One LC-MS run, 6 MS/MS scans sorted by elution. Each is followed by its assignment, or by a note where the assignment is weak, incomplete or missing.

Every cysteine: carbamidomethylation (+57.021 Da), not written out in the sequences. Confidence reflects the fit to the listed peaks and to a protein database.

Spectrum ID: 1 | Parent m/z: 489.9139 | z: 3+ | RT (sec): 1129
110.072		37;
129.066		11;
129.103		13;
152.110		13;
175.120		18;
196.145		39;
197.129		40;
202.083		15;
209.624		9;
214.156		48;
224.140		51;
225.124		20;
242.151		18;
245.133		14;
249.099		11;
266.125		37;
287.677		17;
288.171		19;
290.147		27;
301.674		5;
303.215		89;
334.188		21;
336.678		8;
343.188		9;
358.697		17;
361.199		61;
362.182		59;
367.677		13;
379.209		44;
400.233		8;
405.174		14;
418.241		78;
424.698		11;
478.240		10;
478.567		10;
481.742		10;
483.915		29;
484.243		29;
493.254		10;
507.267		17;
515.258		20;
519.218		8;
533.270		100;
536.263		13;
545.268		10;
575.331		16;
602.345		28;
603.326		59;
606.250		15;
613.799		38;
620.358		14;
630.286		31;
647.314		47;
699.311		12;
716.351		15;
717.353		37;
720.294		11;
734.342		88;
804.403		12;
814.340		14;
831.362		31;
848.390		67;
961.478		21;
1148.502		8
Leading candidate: QLHQINSNDDRK (prob. 99%)
Formula: C59H98N22O22
Theoretical neutral mass: 1466.7226 Da
Backbone bonds with an ion: 9 of 11
Protein's organism: Homo sapiens
Precursor neutral mass: 1466.720 Da
Residues the ladder does not order: Q1-L2, R11-K12
Assignments: 533.270 (y4), 303.215 (y2), 734.342 (y6), 418.241 (y3), 848.390 (y7), 361.199 (b3-H2O), 362.182 (b3-NH3), 603.326 (b5-NH3), 224.140 (b2-H2O), 214.156 (a2), 647.314 (y5), 379.209 (b3), 613.799 (y10++), 266.125 (HQ internal), 110.072 (Imm-H), 630.286 (y5-NH3), 831.362 (y7-NH3), 484.243 (prec-NH3+++), 483.915 (prec-H2O+++), 602.345 (b5-H2O), 961.478 (y8), 515.258 (y4-H2O), 225.124 (b2-NH3), 242.151 (b2), 507.267 (b4), 358.697 (b6-H2O++), 202.083 (NS internal), 620.358 (b5), 245.133 (b4-H2O++), 367.677 (y6++), 536.263 (y9-H2O++), 129.103 (y1-H2O), 152.110 (y2++), 804.403 (b7-NH3), 424.698 (y7++), 493.254 (HQIN internal), 545.268 (y9++), 209.624 (y3++), 1148.502 (b10-NH3), 400.233 (y3-H2O), 301.674 (b5-H2O++)

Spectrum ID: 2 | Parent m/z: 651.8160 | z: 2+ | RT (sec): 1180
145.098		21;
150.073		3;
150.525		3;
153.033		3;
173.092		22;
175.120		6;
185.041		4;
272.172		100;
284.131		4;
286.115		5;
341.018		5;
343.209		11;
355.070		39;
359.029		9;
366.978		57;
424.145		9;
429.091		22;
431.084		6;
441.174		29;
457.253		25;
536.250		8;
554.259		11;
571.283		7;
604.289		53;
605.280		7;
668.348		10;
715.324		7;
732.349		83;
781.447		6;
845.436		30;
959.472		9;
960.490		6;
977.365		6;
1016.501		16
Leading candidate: TANGNIQM(ox)NAPR (prob. 99%)
Formula: C51H87N19O19S
Theoretical neutral mass: 1301.6146 Da
Backbone bonds with an ion: 10 of 11
Protein's organism: Homo sapiens
Precursor neutral mass: 1301.617 Da
Residues the ladder does not order: T1-A2
Assignments: 272.172 (y2), 732.349 (y6), 604.289 (y5), 845.436 (y7), 441.174 (b5-NH3), 457.253 (y4), 173.092 (b2), 145.098 (a2), 1016.501 (y9), 343.209 (y3), 554.259 (b6-NH3), 668.348 (y6-CH4SO), 959.472 (y8), 571.283 (b6), 715.324 (y6-NH3), 175.120 (y1), 286.115 (NGN internal)

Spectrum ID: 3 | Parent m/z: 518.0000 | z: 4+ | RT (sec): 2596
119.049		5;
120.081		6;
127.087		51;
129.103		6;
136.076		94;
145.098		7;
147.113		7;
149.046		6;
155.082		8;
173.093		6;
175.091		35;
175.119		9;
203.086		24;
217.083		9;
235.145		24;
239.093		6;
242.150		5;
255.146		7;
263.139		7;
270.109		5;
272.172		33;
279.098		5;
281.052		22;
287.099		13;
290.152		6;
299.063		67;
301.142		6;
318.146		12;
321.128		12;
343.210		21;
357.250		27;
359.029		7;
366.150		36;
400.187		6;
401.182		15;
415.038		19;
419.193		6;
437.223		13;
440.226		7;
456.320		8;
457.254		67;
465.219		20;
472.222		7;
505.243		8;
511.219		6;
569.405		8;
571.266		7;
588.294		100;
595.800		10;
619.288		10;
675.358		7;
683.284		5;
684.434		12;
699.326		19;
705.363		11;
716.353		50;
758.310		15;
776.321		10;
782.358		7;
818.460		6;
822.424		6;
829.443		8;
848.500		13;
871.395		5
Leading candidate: AMYVPGYTANGNIQMNAPR with an M+1 precursor (prob. 80%); else AMYVPGYTAN(deam)GNIQMNAPR (prob. 10%)
The extra dalton could be deamidation or an isotope peak.
Protein's organism: Homo sapiens
Precursor neutral mass: 2067.971 Da (M+1 peak)
Assignments, taking the likeliest candidate: 588.294 (y5), 136.076 (Imm-Y), 457.254 (y4), 127.087 (PG-CO internal), 716.353 (y6), 366.150 (b3), 175.091 (a2), 272.172 (y2), 235.145 (YV-CO internal), 203.086 (b2), 343.210 (y3), 465.219 (b4), 699.326 (y6-NH3), 437.223 (a4), 318.146 (PGY internal), 619.288 (b6), 175.119 (y1), 155.082 (PG internal), 829.443 (y7), 255.146 (y2-NH3), 782.358 (b7), 145.098 (TA-CO internal), 263.139 (YV internal), 440.226 (y4-NH3), 571.266 (y5-NH3), 419.193 (PGYT internal), 173.093 (TA internal), 242.150 (IQ internal)

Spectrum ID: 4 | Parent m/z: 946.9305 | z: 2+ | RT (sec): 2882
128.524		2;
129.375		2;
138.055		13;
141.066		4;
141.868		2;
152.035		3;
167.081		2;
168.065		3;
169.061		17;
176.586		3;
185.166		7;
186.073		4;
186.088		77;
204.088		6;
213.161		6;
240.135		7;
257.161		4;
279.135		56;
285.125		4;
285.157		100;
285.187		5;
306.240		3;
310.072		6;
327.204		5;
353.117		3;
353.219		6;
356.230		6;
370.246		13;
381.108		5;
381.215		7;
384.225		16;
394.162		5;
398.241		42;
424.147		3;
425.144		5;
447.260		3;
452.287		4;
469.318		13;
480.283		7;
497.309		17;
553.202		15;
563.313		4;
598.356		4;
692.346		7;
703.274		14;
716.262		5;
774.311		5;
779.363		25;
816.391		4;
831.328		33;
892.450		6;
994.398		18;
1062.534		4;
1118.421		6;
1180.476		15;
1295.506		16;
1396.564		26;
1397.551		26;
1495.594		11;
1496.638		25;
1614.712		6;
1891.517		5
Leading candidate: ANVIVTDWYGAHGDDPY (prob. 99%)
Formula: C86H117N21O28
Theoretical neutral mass: 1891.8377 Da
Backbone bonds with an ion: 12 of 16
Protein's organism: Homo sapiens
Precursor neutral mass: 1891.846 Da
Residues the ladder does not order: A1-N2, H12-D14, P16-Y17
Assignments: 285.157 (b3), 186.088 (b2), 279.135 (y2), 398.241 (b4), 831.328 (y8), 1396.564 (y12), 994.398 (y9), 169.061 (b2-NH3), 497.309 (b5), 1295.506 (y11), 1180.476 (y10), 703.274 (y6), 469.318 (a5), 370.246 (a4), 1495.594 (y13), 381.215 (b4-NH3), 480.283 (b5-NH3), 185.166 (VI-CO internal), 213.161 (VI internal), 1614.712 (b15), 394.162 (y3), 425.144 (HGDD internal), 327.204 (NVI internal), 774.311 (y7), 1062.534 (b9), 598.356 (b6), 257.161 (a3)

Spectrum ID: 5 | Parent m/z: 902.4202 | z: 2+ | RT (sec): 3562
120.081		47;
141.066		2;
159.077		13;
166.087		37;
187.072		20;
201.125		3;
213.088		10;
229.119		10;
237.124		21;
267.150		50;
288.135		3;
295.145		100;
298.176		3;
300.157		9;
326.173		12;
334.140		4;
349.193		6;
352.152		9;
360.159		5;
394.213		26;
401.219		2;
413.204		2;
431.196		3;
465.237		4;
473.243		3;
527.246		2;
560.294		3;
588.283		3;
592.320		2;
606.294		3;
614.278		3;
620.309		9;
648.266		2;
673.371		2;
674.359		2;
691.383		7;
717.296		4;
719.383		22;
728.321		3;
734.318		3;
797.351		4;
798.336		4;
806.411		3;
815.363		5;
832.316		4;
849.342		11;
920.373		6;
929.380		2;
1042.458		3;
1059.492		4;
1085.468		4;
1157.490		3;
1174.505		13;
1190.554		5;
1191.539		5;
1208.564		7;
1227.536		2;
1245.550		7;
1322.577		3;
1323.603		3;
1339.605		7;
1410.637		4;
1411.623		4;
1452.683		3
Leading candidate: FFVPDISNSNSMIDAF (prob. 99%)
Formula: C82H118N18O26S
Theoretical neutral mass: 1802.8185 Da
Backbone bonds with an ion: 11 of 15
Protein's organism: Homo sapiens
Precursor neutral mass: 1802.826 Da
Residues the ladder does not order: P4-D5, N8-S9, N10-S11
Assignments: 295.145 (b2), 267.150 (a2), 120.081 (Imm-F), 166.087 (y1), 394.213 (b3), 719.383 (b6), 237.124 (y2), 187.072 (DA internal), 159.077 (DA-CO internal), 326.173 (PDI internal), 229.119 (DI internal), 213.088 (PD internal), 300.157 (IDA internal), 352.152 (y3), 691.383 (a6), 1208.564 (b11), 1339.605 (b12), 1190.554 (b11-H2O), 1191.539 (b11-NH3), 360.159 (MID internal), 797.351 (y7), 334.140 (y3-H2O), 1410.637 (y13), 465.237 (y4), 1085.468 (y10), 1322.577 (b12-NH3), 588.283 (b5-H2O), 606.294 (b5), 806.411 (b7), 431.196 (MIDA internal), 614.278 (PDISNS internal), 1452.683 (b13), 201.125 (IS internal), 527.246 (PDISN internal), 413.204 (PDIS internal)

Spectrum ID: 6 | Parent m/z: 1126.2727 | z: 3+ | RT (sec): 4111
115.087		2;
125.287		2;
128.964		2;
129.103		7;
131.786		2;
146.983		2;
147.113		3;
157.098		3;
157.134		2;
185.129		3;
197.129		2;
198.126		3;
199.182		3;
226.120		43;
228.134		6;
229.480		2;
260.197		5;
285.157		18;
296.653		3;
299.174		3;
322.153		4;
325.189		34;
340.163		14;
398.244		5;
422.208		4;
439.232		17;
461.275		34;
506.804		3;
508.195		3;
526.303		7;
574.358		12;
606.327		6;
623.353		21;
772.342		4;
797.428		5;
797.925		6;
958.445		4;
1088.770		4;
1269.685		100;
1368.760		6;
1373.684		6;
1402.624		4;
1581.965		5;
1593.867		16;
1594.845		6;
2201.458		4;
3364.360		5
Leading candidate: GVQLQDNGYNGLLIAINPQVPENQNLISNIK (prob. 90%)
Formula: C148H242N42O48
Theoretical neutral mass: 3375.7787 Da
Backbone bonds with an ion: 11 of 30
Protein's organism: Homo sapiens
Precursor neutral mass: 3375.796 Da
Residues the ladder does not order: G1-V2, D6-N17, P18-Q19, P21-L26, S28-N29
Assignments: 1269.685 (y11), 226.120 (PQ internal), 325.189 (INP internal), 461.275 (y4), 285.157 (b3), 439.232 (NPQV internal), 1593.867 (y14), 340.163 (NPQ internal), 574.358 (y5), 129.103 (a2), 526.303 (b5), 1368.760 (y12), 797.925 (y14++ M+1), 228.134 (VQ internal), 260.197 (y2), 398.244 (b4), 797.428 (y14++), 147.113 (y1), 157.098 (b2), 185.129 (IA internal), 198.126 (PQ-CO internal), 299.174 (AIN internal), 197.129 (VP internal), 157.134 (IA-CO internal)

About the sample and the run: The sample analysed here came from Homo sapiens. Fragmentation by HCD.